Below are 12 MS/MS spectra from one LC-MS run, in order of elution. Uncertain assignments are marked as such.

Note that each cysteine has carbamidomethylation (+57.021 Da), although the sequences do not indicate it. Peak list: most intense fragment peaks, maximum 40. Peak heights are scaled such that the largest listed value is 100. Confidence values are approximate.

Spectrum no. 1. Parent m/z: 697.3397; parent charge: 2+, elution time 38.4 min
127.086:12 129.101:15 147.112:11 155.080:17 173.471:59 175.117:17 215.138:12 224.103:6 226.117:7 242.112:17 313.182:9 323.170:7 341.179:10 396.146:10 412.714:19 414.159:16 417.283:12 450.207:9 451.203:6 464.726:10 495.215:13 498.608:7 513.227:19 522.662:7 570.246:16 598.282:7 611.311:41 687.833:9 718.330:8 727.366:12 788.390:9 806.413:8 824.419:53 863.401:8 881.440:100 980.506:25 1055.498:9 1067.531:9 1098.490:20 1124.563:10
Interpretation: GDPGSVGPP[+15.9949]GPVGER
Confidence: 65%
Precursor neutral mass: 1392.665 Da
Fragment ions:
127.086 internal PG-CO
155.080 internal PG
175.117 y1
242.112 a3
341.179 internal PGSV
396.146 b5-H2O
412.714 y8^2
414.159 b5
495.215 b6-H2O
513.227 b6
570.246 b7
611.311 y13^2
727.366 y7
806.413 y8-H2O
824.419 y8
881.440 y9
980.506 y10
1067.531 y11
1124.563 y12

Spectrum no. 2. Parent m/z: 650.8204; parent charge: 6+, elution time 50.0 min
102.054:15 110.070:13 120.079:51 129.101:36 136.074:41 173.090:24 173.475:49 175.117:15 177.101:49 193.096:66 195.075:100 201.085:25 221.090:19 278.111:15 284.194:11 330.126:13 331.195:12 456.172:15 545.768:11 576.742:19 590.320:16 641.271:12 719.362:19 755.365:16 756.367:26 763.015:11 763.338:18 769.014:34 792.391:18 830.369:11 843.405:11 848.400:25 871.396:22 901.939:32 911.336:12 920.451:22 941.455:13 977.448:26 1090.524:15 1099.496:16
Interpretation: YGGNLIHTYAGPNMVIINPTSAPSMYSEKVMHMFK with an M+1 precursor
Confidence: 60%
Precursor neutral mass: 3898.879 Da (M+1 peak)
Fragment ions:
102.054 immonium E
110.070 immonium H
120.079 immonium F
129.101 y1-H2O
136.074 immonium Y
193.096 a2
221.090 b2
278.111 b3
545.768 b10^2
792.391 y6
843.405 y14^2
977.448 y17-NH3^2
1090.524 b10

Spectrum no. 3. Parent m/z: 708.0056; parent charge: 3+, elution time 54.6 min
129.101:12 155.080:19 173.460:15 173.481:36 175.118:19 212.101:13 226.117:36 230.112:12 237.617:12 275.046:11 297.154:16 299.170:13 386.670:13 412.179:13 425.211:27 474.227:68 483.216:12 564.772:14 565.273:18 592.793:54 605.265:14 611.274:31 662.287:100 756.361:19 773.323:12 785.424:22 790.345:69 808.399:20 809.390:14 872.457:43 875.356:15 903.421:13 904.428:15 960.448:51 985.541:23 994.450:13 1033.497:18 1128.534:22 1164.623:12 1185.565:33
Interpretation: GEPGAAGAP[+15.9949]GGVGPAGLQGMP[+15.9949]GER
Confidence: 70%
Precursor neutral mass: 2120.995 Da
Fragment ions:
155.080 internal PG
175.118 y1
226.117 internal PGA
237.617 y4^2
297.154 internal PGAA
299.170 internal GLQ
386.670 y7-H2O^2
412.179 b5
425.211 internal PGAAGA
474.227 y4
483.216 b6
564.772 y11^2
565.273 y11^2 13C
605.265 y5
611.274 b8
662.287 y6
756.361 y16^2
773.323 y7-NH3
790.345 y7
903.421 y8
904.428 y8 13C
960.448 y9
994.450 b13
1128.534 y11
1185.565 y12

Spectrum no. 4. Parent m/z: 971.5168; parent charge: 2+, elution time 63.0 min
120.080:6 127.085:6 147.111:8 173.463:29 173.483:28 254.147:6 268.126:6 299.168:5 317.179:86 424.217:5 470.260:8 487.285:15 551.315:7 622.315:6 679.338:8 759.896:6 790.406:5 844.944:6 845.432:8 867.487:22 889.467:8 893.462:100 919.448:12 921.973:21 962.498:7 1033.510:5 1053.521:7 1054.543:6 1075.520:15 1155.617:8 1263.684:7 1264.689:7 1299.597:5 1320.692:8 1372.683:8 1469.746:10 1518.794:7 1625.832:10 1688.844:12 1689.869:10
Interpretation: VGPP[+15.9949]GPTGPIGEP[+15.9949]GPIGLP[+15.9949]GK
Confidence: 70%
Precursor neutral mass: 1941.019 Da
Fragment ions:
147.111 y1
254.147 b3
268.126 internal GPP[+15.9949]
299.168 y3-H2O
317.179 y3
424.217 b5
470.260 y5-NH3
487.285 y5
551.315 internal P[+15.9949]GPIGL
622.315 b7
679.338 b8
759.896 y16^2
844.944 y18^2
867.487 y9
889.467 b10
893.462 y19^2
921.973 y20^2
962.498 p-H2O^2
1075.520 b12
1263.684 y13
1264.689 y13 13C
1320.692 y14
1518.794 y16
1625.832 b18
1688.844 y18

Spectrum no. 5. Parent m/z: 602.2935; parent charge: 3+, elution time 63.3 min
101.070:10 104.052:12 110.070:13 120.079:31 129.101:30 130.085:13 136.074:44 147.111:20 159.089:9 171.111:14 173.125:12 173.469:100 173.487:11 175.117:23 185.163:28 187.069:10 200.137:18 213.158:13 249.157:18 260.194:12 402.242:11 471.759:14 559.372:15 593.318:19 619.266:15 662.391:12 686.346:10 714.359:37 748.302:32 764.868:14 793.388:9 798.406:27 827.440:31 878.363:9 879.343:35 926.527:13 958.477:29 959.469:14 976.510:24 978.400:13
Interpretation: KLEDDILVMEDQNN[+0.9840]K
Confidence: 65%
Lower-ranked matches: KLEDDILVMEDQN[+0.9840]NK (confidence 15%); KLEDDILVMEDQ[+0.9840]NNK (confidence 5%)
Species: Labeo rohita; Precursor neutral mass: 1803.859 Da
Fragment ions for the first candidate:
101.070 immonium Q
104.052 immonium M
129.101 y1-H2O
130.085 y1-NH3
147.111 y1
619.266 y5
714.359 b6
748.302 y6
827.440 b7
879.343 y7
978.400 y8

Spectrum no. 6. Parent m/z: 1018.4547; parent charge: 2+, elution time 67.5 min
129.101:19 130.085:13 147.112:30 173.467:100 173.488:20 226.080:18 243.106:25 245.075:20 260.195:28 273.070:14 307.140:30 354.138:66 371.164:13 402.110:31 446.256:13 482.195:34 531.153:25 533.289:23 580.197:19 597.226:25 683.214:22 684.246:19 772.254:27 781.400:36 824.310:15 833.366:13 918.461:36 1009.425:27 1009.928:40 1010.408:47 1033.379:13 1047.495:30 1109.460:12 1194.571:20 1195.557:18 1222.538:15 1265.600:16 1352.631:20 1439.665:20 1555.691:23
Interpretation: ANGQQ[-17.0265]DSSAFEHTFSGEIK
Confidence: 65%
Precursor neutral mass: 2034.895 Da
Fragment ions:
129.101 y1-H2O
130.085 y1-NH3
147.112 y1
226.080 b3-NH3
243.106 b3
260.195 y2
354.138 b4-NH3
371.164 b4
446.256 y4
482.195 b5
533.289 y5
580.197 b6-NH3
597.226 b6
684.246 b7
781.400 y7
824.310 b9-H2O
833.366 y15^2
918.461 y8
1009.425 p-H2O^2
1009.928 p-NH3^2
1047.495 y9
1194.571 y10
1265.600 y11
1352.631 y12
1439.665 y13

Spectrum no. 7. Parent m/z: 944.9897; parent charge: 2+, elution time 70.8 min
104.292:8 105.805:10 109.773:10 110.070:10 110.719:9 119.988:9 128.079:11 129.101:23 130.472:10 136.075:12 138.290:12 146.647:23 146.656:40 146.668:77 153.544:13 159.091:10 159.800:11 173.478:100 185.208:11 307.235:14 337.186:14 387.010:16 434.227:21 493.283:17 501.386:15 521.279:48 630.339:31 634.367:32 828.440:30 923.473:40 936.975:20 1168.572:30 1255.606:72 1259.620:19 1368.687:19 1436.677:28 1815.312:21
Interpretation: no peptide assigned
Precursor neutral mass: 1887.965 Da

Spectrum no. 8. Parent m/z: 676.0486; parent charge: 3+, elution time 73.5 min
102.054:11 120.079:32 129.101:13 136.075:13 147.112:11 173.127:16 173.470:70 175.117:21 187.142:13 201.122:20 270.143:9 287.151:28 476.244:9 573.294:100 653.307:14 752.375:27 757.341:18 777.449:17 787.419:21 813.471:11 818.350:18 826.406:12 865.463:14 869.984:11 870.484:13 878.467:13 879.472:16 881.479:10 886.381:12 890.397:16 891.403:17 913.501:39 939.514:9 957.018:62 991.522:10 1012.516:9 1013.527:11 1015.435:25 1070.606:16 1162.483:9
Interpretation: ISSNAVIRN[+0.9840]GLLTIPSVDR
Confidence: 95%
Molecular formula: C87H152N26O29; Precursor mass error: +1.0 ppm; Species: Labeo rohita; Precursor neutral mass: 2025.124 Da
Fragment ions:
173.127 a2
175.117 y1
201.122 b2
270.143 b3-H2O
287.151 y5^2
476.244 y4
573.294 y5
777.449 y14^2
787.419 y7
869.984 y16^2
870.484 y16^2 13C
913.501 y17^2
957.018 y18^2
1013.527 b10
1070.606 y10

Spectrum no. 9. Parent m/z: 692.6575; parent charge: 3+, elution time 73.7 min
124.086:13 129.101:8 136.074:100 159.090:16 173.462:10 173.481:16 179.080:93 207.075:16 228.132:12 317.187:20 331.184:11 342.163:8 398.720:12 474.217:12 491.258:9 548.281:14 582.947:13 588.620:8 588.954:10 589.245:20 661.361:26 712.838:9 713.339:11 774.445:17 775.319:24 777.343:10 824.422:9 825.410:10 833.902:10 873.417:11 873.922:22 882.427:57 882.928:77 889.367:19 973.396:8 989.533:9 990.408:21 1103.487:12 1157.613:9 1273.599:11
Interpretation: KESELRYMM[+15.9949]DDIQLCK with an M+1 precursor
Confidence: 15%
Lower-ranked matches: KESELRYM[+15.9949]MDDIQLCK with an M+1 precursor (confidence 10%)
Precursor neutral mass: 2074.951 Da (M+1 peak)
Fragment ions for the first candidate:
129.101 y1-H2O
136.074 immonium Y
317.187 a3
331.184 y5^2
474.217 b4
548.281 y4
661.361 y5
873.417 y7-H2O

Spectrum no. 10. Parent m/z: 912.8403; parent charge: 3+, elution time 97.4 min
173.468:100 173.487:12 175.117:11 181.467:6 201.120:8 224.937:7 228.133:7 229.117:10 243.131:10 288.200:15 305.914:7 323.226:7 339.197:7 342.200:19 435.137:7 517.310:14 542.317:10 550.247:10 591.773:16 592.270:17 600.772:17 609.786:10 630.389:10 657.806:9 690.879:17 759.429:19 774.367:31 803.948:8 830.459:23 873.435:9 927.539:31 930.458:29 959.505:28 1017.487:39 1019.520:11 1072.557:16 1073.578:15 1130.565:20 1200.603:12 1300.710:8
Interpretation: EVILSGGAINSPQLLLLSGVGNADELR with an M+1 precursor
Confidence: 85%
Molecular formula: C119H203N33O40; Precursor neutral mass: 2735.499 Da (M+1 peak)
Fragment ions:
175.117 y1
201.120 a2
229.117 b2
288.200 y2
339.197 internal PQL
342.200 b3
542.317 b5
774.367 y7
873.435 y8
930.458 y9
1017.487 y10
1130.565 y11

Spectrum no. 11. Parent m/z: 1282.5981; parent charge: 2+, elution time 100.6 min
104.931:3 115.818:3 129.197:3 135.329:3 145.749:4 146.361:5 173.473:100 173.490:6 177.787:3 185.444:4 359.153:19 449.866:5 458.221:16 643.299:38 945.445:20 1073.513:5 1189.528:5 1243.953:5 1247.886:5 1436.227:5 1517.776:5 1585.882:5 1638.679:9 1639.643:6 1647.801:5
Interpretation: [+43.0058]-SIDVNAIGIGDMFDQPEENESLK
Confidence: 40%
Precursor neutral mass: 2563.182 Da
Fragment ions:
359.153 b3
458.221 b4
643.299 b6
945.445 y8
1638.679 y14

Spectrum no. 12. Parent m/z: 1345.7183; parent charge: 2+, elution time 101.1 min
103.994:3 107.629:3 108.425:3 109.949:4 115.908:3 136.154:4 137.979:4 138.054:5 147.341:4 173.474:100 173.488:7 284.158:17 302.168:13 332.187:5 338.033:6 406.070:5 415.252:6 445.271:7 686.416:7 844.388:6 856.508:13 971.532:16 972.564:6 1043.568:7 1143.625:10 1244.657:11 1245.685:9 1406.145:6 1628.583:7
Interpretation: STLITDGSSPINLFTTAN[+0.9840]GLLGALQGK
Confidence: 60%
Precursor neutral mass: 2689.422 Da
Fragment ions:
284.158 b3-H2O
302.168 b3
332.187 y3
415.252 b4
445.271 y4
686.416 y7
844.388 b9-H2O
856.508 y9
971.532 y10
1143.625 y12
1244.657 y13

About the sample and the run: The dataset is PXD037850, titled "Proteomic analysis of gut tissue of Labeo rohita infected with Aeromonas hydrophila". The sample comes from Labeo rohita. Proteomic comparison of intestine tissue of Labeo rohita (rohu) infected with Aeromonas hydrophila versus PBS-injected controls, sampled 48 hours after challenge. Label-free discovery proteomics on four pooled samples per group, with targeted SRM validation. The sample: material: intestine tissue; treatment: vehicle (PBS injection); time: 48 hours post infection. The peptides come from proteins digested with trypsin. For these measurements the instrument was Orbitrap Fusion and fragmentation was done by HCD.